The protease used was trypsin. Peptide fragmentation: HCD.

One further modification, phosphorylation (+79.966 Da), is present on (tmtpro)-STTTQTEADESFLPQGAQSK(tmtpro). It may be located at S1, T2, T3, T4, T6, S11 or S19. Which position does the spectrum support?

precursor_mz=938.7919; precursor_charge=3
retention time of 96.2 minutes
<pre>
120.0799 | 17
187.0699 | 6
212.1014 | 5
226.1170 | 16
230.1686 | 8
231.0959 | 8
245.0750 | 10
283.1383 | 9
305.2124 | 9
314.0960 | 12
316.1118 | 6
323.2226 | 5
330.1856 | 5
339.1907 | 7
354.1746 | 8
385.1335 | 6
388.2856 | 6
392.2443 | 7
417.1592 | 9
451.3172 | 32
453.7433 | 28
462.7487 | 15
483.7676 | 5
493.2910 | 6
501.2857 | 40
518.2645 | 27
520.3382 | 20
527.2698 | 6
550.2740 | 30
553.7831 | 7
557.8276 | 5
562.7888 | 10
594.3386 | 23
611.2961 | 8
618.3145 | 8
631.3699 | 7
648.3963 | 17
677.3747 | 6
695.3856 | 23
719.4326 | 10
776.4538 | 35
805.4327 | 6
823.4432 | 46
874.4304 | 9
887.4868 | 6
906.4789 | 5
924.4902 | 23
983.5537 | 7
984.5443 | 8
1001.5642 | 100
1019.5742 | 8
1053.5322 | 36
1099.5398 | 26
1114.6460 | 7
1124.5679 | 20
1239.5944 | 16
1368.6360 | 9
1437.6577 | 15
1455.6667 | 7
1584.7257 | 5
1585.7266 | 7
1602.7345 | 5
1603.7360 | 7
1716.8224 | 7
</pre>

Judged by y7++ at 550.2740, y5+ at 874.4304 and y7+ at 1099.5398, the fit is to S19 and not to S11. y7++ at 550.2740, b7+ at 1053.5322 and y7+ at 1099.5398: consistent with S19, not with T6. There is a fit between y7++ at 550.2740, b5+ at 823.4432 and b7+ at 1053.5322 and S19, and none between y7++ at 550.2740, b5+ at 823.4432 and b7+ at 1053.5322 and T4. Assigned site S19: (tmtpro)-STTTQTEADESFLPQGAQS(ph)K(tmtpro).

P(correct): 99%
Explained peaks:
m/z 1001.5642: y7-H3PO4+
m/z 823.4432: b5+
m/z 501.2857: y7-H3PO4++
m/z 1053.5322: b7+
m/z 776.4538: y5-H3PO4+
m/z 451.3172: y1+
m/z 550.2740: y7++
m/z 1099.5398: y7+
m/z 594.3386: b3+
m/z 924.4902: b6+
m/z 695.3856: b4+
m/z 1124.5679: b8+
m/z 520.3382: y2-H3PO4+
m/z 120.0799: imm. F
m/z 648.3963: y3-H3PO4+
m/z 226.1170: internal PQ
m/z 1239.5944: b9+
m/z 1437.6577: b11-H2O+
m/z 245.0750: internal DE
m/z 719.4326: y4-H3PO4+
m/z 417.1592: internal TEAD
m/z 874.4304: y5+
m/z 1368.6360: b10+
m/z 305.2124: intact tag
m/z 283.1383: internal PQG
m/z 231.0959: internal TE
m/z 354.1746: internal PQGA
m/z 618.3145: y2+
m/z 1455.6667: b11+
m/z 1114.6460: y8-H3PO4+
m/z 392.2443: b1+
m/z 1585.7266: b12-H2O+ isotope
m/z 1603.7360: b12+ isotope
m/z 677.3747: b4-H2O+
m/z 493.2910: b2+
m/z 805.4327: b5-H2O+
m/z 187.0699: internal AD
m/z 316.1118: internal EAD
m/z 1584.7257: b12-H2O+
m/z 1602.7345: b12+
m/z 906.4789: b6-H2O+
m/z 557.8276: y8-H3PO4++